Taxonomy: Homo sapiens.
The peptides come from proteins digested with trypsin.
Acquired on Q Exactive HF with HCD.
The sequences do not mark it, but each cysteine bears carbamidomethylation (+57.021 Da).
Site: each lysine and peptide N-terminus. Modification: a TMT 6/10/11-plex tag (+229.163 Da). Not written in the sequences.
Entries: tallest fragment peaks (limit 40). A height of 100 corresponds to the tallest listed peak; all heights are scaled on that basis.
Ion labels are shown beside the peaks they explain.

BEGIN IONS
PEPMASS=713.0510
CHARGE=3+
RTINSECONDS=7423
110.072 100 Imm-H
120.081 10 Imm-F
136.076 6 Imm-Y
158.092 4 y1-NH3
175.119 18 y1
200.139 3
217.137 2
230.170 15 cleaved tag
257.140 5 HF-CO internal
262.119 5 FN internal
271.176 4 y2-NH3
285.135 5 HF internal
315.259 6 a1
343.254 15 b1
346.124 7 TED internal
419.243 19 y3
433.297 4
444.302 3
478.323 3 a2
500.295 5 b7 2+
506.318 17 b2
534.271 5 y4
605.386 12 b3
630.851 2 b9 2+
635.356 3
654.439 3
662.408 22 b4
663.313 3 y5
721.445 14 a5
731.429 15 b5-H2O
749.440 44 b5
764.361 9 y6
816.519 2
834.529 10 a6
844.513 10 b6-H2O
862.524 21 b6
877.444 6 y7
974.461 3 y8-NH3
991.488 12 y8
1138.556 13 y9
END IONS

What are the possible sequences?
  LYVGSLHFNITEDMLR [99%]

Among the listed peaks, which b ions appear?
b1, b2, b3, b4, b5, b6, b7 and b9.